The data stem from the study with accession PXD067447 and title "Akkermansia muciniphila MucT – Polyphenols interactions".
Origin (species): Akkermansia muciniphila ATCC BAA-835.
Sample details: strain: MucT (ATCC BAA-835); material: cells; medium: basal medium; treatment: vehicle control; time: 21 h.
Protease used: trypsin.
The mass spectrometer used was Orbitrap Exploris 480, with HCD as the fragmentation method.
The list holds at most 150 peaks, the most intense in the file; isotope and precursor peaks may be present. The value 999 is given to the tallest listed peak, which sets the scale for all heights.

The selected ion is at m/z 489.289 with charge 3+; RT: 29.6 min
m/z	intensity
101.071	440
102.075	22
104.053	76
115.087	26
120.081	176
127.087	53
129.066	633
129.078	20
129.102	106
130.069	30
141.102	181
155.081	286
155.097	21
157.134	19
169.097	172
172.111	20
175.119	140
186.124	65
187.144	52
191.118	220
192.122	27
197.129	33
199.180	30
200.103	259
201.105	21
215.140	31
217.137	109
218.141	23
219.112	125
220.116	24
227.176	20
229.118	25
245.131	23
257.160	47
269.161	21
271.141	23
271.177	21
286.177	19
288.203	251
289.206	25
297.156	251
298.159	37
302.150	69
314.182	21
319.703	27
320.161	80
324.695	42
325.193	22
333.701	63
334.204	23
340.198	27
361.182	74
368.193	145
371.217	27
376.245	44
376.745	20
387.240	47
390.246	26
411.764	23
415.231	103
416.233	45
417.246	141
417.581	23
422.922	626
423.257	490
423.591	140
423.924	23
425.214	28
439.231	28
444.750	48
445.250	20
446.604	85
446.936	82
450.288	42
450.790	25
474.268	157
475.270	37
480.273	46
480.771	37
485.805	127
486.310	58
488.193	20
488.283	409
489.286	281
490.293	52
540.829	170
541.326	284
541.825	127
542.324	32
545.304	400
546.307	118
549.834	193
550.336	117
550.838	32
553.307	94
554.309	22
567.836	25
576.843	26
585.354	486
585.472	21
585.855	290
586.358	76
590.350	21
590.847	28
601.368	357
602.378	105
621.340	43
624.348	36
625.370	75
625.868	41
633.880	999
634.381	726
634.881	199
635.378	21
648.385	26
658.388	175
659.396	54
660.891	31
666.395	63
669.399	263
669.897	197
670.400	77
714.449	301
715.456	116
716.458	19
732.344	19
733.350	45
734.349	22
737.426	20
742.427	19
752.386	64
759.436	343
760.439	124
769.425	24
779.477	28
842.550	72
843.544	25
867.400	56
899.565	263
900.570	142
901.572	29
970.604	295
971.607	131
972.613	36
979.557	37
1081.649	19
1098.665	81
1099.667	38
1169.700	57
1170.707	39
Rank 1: GAAPAQAGKLLAELR
Estimated confidence: 99%
Molecular formula: C64H112N20O19
Theoretical neutral mass: 1464.8413 Da
Share of listed intensity explained: 69%
Protein's organism: Akkermansia muciniphila
Order not shown by the fragments: G1-A2, L11-A12
Assigned peaks: y1 175.119; y2 288.203; y3 417.246; y5 601.368; y6 714.449; y7 842.550; y8 899.565; y8++ 450.288; y9 970.604; y9++ 485.805; y10 1098.665; y10++ 549.834; y11 1169.700; y11++ 585.354; y12++ 633.880; y12+++ 422.922; y13++ 669.399; y13+++ 446.604; b2 129.066; b3 200.103; b4 297.156; b5 368.193; y2-NH3 271.177; y10-H2O++ 540.829; y10-NH3++ 541.326; y11-NH3++ 576.843; y12-NH3++ 625.370; y13-NH3++ 660.891; a2 101.071; a4 269.161; a5 340.198; parent+++ 489.286; internal AP-CO 141.102; internal AP 169.097; internal GK 186.124; internal LL-CO 199.180; internal LL 227.176; internal AGK 257.160; internal AQA 271.141; internal PAQAG 425.214; internal PAQAGK 553.307; a2 M+1 102.075; b2 M+1 130.069; b3 M+1 201.105; y2 M+1 289.206; b4 M+1 298.159; y12+++ M+1 423.257; y12+++ M+2 423.591; y12+++ M+3 423.924; y13+++ M+1 446.936; y8++ M+1 450.790; y9++ M+1 486.310; y10-NH3++ M+1 541.825; y10-NH3++ M+2 542.324; y10++ M+1 550.336; y10++ M+2 550.838; internal PAQAGK M+1 554.309; y11++ M+1 585.855; y11++ M+2 586.358; y12-NH3++ M+1 625.868; y12++ M+1 634.381; y12++ M+2 634.881; y12++ M+3 635.378; y13++ M+1 669.897; y13++ M+2 670.400; y6 M+1 715.456; y6 M+2 716.458; y8 M+1 900.570; y8 M+2 901.572; y9 M+1 971.607; y9 M+2 972.613; y10 M+1 1099.667; y11 M+1 1170.707
Likely interfering peptide: AFTLALADR (2+, m/z 489.27): b2 219.112; b3 320.161; y3 361.182; y4 474.268; y5 545.304; y6 658.388; y7 759.436